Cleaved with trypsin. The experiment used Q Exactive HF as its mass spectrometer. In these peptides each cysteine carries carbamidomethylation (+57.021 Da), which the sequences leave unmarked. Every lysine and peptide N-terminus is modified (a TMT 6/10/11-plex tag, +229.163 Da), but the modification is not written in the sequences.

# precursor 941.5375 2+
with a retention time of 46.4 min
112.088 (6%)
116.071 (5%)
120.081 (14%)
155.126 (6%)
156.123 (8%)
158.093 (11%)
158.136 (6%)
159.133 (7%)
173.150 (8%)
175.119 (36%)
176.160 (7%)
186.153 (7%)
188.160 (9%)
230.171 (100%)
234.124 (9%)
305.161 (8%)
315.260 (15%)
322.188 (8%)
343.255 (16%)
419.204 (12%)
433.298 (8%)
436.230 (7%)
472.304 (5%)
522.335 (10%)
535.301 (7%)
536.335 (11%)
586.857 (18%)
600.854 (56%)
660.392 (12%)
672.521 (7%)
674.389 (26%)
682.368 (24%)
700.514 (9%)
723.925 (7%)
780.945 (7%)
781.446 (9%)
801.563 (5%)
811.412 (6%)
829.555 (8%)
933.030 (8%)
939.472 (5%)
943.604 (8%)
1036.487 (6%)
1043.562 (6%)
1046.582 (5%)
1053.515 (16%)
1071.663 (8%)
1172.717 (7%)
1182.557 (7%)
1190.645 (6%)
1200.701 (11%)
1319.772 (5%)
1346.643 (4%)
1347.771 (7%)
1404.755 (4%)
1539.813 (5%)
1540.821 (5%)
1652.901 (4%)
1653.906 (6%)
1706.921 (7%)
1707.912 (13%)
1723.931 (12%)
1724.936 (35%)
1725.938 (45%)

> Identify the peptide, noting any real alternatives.
LKENQEFVNFR
Confidence: secure
Other contenders: none found

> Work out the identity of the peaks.
175.119,y1
322.188,y2
436.230,y3
535.301,y4
682.368,y5
811.412,y6
939.472,y7
1053.515,y8
1182.557,y9
1539.813,y10
343.255,b1
700.514,b2
829.555,b3
943.604,b4
1071.663,b5
536.335,b5²⁺
1200.701,b6
600.854,b6²⁺
1347.771,b7
674.389,b7²⁺
723.925,b8²⁺
780.945,b9²⁺
158.093,y1-NH3
305.161,y2-NH3
419.204,y3-NH3
1036.487,y8-NH3
315.260,a1
672.521,a2
801.563,a3
1319.772,a7
933.030,p-NH3²⁺
112.088,immonium R-NH3
120.081,immonium F
230.171,tag ion
781.446,b9²⁺ M+1
1540.821,y10 M+1

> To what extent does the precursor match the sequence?
The m/z calculates to 941.5330, so the error is +4.8 ppm.

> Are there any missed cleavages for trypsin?
The missed-cleavage count is 1, with no cut after K2.

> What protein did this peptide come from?
Protein NipSnap homolog 2 (Nipsnap2, O55126), residues 139 to 149.